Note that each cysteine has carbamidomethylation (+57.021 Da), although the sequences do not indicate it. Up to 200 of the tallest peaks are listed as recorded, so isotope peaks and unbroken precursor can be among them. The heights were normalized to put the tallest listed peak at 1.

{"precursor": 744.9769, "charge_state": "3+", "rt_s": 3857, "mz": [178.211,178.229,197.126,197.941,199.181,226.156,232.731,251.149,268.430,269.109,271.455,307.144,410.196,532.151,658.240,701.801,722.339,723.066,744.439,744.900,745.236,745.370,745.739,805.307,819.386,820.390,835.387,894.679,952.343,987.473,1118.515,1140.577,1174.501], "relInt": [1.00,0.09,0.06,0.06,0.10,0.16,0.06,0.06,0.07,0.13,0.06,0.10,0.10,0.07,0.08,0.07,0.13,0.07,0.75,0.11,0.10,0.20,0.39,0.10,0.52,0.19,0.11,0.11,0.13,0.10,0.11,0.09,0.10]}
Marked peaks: 269.109 [b2], 307.144 [y2], 410.196 [y7^2], 658.240 [b6], 722.339 [y6], 805.307 [b7], 819.386 [y7], 820.390 [y7 13C], 952.343 [b8], 1118.515 [y10]
Assignment: MHSMNGFM[Oxidation]YGNQPGLNMCK
How sure: very likely
Also possible: MHSM[Oxidation]NGFMYGNQPGLNMCK (long shot)
PTMs: oxidation on M8 | Elemental formula: C92H141N27O28S5 | Mass error: +2.0 ppm | Intensity explained: 29% | Cleavages seen: 8 of 18 | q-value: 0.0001 | Precursor neutral mass: 2231.909 Da | Residues the ladder does not order: M1-H2, S3-G6, G10-Q12, G14-M17, C18-K19

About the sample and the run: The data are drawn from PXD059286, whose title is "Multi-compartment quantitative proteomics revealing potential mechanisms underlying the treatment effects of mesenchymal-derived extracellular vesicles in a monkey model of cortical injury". The sample under study is from Macaca mulatta. Digestion: trypsin. Data were collected with HCD fragmentation on Orbitrap Fusion Lumos.